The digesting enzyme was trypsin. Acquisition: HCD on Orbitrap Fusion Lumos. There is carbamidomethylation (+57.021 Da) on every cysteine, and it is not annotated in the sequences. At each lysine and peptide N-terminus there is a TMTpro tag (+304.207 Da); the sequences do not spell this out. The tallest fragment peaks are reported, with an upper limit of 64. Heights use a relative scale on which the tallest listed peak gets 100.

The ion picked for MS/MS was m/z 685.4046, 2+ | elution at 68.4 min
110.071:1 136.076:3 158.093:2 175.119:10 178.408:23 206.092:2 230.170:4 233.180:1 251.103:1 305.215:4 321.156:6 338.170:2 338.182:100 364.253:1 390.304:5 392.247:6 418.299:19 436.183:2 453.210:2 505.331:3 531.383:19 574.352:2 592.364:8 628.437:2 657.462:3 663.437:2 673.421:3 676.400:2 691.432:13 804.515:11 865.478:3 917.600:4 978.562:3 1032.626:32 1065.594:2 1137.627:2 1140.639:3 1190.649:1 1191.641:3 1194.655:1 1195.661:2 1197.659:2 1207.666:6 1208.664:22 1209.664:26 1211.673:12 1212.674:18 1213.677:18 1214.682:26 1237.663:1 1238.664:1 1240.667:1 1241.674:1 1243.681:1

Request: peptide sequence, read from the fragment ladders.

Precursor m/z 685.4046, charge 2+, neutral mass 1368.795 Da.

With water plus a proton (19.018) as the starting point, the y ladder from the C-terminus reads:
y1 175.119: +156.101 = R
y2 338.182: +163.063 = Y
y3 453.210: +115.028 = D
y 865.478: +412.268 = residues left unassigned
y 978.562: +113.084 = L/I
The last y ion falls 391.24 short of MH+, which corresponds to S with the terminal +304.21

b series, read from the N-terminus, beginning at a proton (1.007):
b1 392.247: +391.240 = S with the terminal +304.21
b2 505.331: +113.084 = L/I
b3 592.364: +87.033 = S
b4 691.432: +99.068 = V
b5 804.515: +113.083 = L/I
b6 917.600: +113.085 = L/I
b7 1032.626: +115.026 = D
Last b ion to MH+ minus water: 319.17 = a gap that may be R + Y (this step gives no order)

Peptide: SLSVLLDYR | calculated mass: 1368.794 Da. The steps do not tell L from I, so the letters chosen there are not shown by the ladders.

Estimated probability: 0.99
Peak identities: 338.182 -> y2, 1032.626 -> b7, 691.432 -> b4, 804.515 -> b5, 175.119 -> y1, 592.364 -> b3, 321.156 -> y2-NH3, 392.247 -> b1, 917.600 -> b6, 305.215 -> whole tag, 505.331 -> b2, 865.478 -> y7, 978.562 -> y8, 673.421 -> b4-H2O, 136.076 -> imm(Y), 663.437 -> a4, 436.183 -> y3-NH3, 676.400 -> parent-H2O 2+, 158.093 -> y1-NH3, 453.210 -> y3, 574.352 -> b3-H2O, 364.253 -> a1